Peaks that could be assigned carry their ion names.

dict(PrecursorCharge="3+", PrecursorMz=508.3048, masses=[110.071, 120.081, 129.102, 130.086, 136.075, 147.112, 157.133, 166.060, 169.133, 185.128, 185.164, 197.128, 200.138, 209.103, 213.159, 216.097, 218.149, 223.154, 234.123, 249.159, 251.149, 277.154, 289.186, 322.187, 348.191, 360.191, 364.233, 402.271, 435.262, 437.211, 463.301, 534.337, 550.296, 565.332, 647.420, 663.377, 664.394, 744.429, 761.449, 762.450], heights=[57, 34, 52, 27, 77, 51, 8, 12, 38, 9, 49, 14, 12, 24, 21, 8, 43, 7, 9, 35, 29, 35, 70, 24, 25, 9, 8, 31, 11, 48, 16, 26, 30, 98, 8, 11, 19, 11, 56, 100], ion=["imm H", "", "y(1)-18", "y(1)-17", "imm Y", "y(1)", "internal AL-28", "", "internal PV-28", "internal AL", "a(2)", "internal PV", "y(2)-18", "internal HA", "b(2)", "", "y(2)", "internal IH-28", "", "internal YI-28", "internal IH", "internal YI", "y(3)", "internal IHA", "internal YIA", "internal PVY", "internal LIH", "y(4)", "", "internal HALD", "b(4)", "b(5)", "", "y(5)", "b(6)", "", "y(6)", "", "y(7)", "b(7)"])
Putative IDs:
  VLIHALDPVYIAAK: 99%
Precursor mass error: +0.4 ppm
Intensity explained: 90%
Bond coverage: 11 of 13
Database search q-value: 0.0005
Observed mass: 1521.893 Da
Order taken from the database: V1-L2, I3-H4

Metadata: Protease used: trypsin. Mass spectrometer: Q Exactive. Where isotope peaks gave a fragment's charge, it was converted to its singly charged m/z.